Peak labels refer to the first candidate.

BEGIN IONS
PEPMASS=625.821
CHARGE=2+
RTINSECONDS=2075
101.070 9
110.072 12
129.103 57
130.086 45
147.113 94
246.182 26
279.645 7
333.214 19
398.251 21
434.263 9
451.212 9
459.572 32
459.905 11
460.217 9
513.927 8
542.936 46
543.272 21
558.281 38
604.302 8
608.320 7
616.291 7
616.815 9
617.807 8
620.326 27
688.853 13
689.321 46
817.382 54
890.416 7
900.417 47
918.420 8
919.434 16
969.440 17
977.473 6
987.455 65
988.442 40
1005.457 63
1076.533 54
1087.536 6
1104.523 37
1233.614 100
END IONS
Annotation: 147.11 -> y1; 246.18 -> y2; 333.21 -> y3; 434.26 -> y4; 398.25 -> b3; 558.28 -> b4; 689.32 -> b5; 817.38 -> b6; 918.42 -> b7; 1005.46 -> b8; 1104.52 -> b9; 129.10 -> y1-H2O; 130.09 -> y1-NH3; 1076.53 -> y9-H2O; 900.42 -> b7-H2O; 987.46 -> b8-H2O; 988.44 -> b8-NH3; 616.82 -> p-H2O^2+; 101.07 -> immonium Q
Rank 1: RIQC(cam)MQTSVK
Assignment confidence: confident, 99%
Could also be: none
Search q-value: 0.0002 | Measured neutral mass: 1249.627 Da | Residues the ladder does not order: R1-Q3

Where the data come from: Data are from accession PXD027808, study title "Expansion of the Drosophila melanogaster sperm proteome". The sample derives from Drosophila melanogaster. Recorded for this sample: strain: w1118; material: sperm from seminal vesicles; time: 7 days old; medium: cornmeal medium. Proteins were cut into peptides with trypsin. The mass spectrometer was Q Exactive.